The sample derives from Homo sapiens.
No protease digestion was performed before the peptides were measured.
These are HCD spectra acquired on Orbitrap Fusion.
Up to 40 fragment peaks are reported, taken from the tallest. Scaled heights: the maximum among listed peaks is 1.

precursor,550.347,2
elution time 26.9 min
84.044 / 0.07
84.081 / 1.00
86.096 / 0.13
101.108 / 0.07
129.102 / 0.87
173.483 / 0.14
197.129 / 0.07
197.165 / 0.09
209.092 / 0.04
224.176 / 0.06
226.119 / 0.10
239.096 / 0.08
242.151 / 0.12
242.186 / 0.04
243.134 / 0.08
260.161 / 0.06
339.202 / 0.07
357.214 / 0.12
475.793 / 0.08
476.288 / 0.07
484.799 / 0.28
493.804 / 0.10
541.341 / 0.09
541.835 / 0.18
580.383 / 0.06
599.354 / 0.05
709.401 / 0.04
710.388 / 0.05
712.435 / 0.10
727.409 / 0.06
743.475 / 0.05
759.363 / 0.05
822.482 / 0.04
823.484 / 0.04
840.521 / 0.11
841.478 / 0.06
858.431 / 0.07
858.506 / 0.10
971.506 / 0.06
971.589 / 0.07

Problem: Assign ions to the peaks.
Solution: 260.161 y2, 743.475 y6, 858.506 y7, 971.589 y8, 242.186 b2, 357.214 b3, 712.435 b6, 484.799 b8 2+, 242.151 y2-H2O, 243.134 y2-NH3, 841.478 y7-NH3, 224.176 b2-H2O, 339.202 b3-H2O, 580.383 b5-H2O, 475.793 b8-H2O 2+, 476.288 b8-NH3 2+, 101.108 a1, 541.341 precursor-H2O 2+, 541.835 precursor-NH3 2+, 84.044 imm(Q-NH3), 84.081 imm(K-NH3), 86.096 imm(L/I)

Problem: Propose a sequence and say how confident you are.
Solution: {"KLDKINKQL": 0.99}